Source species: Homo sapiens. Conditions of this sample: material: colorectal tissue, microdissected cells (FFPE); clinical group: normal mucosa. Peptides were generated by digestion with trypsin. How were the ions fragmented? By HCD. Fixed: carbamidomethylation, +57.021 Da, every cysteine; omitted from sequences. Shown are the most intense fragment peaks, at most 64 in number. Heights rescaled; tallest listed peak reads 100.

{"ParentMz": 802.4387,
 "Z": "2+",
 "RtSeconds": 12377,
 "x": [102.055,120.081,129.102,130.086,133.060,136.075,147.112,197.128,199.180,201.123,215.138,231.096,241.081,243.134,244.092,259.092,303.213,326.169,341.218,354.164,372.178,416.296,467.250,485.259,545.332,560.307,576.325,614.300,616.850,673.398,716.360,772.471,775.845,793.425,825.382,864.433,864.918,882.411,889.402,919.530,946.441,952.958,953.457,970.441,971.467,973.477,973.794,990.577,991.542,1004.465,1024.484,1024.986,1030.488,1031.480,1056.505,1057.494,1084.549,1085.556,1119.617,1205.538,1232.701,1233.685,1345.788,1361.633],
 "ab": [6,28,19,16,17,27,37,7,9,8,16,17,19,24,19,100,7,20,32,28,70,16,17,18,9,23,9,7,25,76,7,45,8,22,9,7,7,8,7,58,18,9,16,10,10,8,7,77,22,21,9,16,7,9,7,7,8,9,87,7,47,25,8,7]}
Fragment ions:
  259.09 b2
  1119.62 y9
  990.58 y8
  673.40 y5
  372.18 b3
  919.53 y7
  1232.70 y10
  772.47 y6
  147.11 y1
  120.08 immonium F
  354.16 b3-H2O
  616.85 y10 2+
  243.13 int(EI)
  560.31 y9 2+
  793.43 precursor-H2O 2+
  241.08 b2-H2O
  129.10 y1-H2O
  485.26 b4
  467.25 b4-H2O
  231.10 a2
  416.30 y3
  215.14 int(EI-CO)
  130.09 y1-NH3
  545.33 y4
  1345.79 y11
  614.30 b5
  303.21 y2
  102.06 a1
Leading candidate: EEIIEAFVQELRK (confidence 0.99)
Chemical formula: C72H118N18O23
Error: +0.7 ppm
Source protein: Vasodilator-stimulated phosphoprotein (VASP, P50552)
Precursor neutral mass: 1602.863 Da
Order taken from the database: none